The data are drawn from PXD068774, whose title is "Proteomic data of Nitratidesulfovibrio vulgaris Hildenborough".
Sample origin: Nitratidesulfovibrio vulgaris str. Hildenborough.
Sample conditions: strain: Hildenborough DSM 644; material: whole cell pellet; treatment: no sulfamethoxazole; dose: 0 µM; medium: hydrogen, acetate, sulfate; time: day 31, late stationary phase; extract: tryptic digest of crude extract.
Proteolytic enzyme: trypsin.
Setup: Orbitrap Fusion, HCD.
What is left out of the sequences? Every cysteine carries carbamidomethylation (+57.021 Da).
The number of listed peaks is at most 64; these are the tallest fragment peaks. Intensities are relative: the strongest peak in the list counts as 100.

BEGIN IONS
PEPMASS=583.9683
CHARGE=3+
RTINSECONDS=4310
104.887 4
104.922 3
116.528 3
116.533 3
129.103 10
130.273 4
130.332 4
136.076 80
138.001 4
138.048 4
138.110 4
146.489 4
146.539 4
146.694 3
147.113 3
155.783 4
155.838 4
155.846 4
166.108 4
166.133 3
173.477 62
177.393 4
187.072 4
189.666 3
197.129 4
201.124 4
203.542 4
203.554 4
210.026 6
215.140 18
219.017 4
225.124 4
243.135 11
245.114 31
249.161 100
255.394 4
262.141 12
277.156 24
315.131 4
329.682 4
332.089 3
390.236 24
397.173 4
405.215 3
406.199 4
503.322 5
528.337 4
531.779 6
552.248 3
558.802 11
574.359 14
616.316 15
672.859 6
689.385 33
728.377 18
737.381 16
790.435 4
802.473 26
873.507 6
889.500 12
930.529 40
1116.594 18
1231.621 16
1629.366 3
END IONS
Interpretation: YIELDGEGAIDAIKDK
Est. probability: 0.99
Modified residues: none; Elemental formula: C77H124N18O28; Precursor error: -0.1 ppm; Share of listed intensity explained: 73%; Bond coverage: 13 of 15; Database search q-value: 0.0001; From protein: Adenylate kinase (adk, Q72AR0); Neutral mass: 1748.883 Da
Ions assigned: 129.103 is y(1)-H2O, 136.076 is imm(Y), 147.113 is y(1), 187.072 is GE internal, 215.140 is IE-CO internal, 225.124 is IE-H2O internal, 243.135 is IE internal, 245.114 is y(2)-NH3, 249.161 is a(2), 262.141 is y(2), 277.156 is b(2), 315.131 is GEGA internal, 390.236 is y(3), 406.199 is b(3), 503.322 is y(4), 558.802 is y(11)++, 574.359 is y(5), 616.316 is y(12)++, 672.859 is y(13)++, 689.385 is y(6), 728.377 is y(14)-H2O++, 737.381 is y(14)++, 802.473 is y(7), 873.507 is y(8), 930.529 is y(9), 1116.594 is y(11), 1231.621 is y(12)